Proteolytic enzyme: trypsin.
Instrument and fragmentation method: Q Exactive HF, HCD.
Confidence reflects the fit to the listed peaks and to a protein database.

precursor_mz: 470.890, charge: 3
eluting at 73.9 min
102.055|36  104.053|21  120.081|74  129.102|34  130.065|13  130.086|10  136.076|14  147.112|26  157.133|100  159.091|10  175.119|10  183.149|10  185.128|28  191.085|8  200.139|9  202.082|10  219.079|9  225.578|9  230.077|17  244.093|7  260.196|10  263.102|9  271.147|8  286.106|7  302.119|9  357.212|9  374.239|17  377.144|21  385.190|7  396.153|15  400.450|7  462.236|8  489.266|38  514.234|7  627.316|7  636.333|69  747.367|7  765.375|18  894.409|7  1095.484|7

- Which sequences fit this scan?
  AIMSNEEFDNLK 99%

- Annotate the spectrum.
  102.055  imm. E
104.053  imm. M
120.081  imm. F
129.102  y1-H2O
130.086  y1-NH3
147.112  y1
157.133  a2
185.128  b2
191.085  int(MS-CO)
202.082  int(SN)
219.079  int(MS)
230.077  int(DN)
244.093  int(NE)
260.196  y2
263.102  int(FD)
357.212  y3-NH3
374.239  y3
377.144  int(FDN)
385.190  b4-H2O
489.266  y4
636.333  y5
747.367  y6-H2O
765.375  y6
1095.484  y9

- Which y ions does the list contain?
  y1, y2, y3, y4, y5, y6 and y9.